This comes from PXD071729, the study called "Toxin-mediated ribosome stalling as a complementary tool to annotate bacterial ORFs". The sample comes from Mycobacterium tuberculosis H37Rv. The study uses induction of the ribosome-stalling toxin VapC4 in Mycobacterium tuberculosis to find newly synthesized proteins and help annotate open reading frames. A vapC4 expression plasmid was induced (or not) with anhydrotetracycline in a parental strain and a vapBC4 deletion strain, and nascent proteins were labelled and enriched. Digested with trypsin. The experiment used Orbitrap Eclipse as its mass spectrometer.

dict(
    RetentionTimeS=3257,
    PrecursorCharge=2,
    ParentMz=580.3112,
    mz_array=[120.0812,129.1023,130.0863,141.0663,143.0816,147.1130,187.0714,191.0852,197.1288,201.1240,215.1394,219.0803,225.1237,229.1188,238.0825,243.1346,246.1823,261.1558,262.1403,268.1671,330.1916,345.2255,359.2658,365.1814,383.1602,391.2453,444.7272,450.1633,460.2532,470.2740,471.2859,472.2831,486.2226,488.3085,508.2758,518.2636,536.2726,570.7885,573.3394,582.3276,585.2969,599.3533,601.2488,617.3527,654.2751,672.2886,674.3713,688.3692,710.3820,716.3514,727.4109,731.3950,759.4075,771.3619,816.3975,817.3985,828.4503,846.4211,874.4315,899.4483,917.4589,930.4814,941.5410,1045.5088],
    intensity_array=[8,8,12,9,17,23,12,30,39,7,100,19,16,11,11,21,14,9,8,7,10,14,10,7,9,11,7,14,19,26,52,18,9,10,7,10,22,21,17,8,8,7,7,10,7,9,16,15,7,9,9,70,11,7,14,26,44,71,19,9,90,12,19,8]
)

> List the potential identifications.
- SMITQQPLGGK - confident

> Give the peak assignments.
  129.10 y(1)-H2O
  130.09 y(1)-NH3
  147.11 y(1)
  191.09 a(2)
  219.08 b(2)
  261.16 y(3)
  268.17 PLG internal
  471.29 y(5)
  582.33 y(6)-NH3
  599.35 y(6)
  710.38 y(7)-NH3
  727.41 y(7)
  828.45 y(8)
  941.54 y(9)

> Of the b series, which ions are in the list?
b2.

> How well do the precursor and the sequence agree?
The error is +1.0 ppm relative to the theoretical m/z of 580.3106.

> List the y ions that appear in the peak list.
y1, y3, y5, y6, y7, y8 and y9.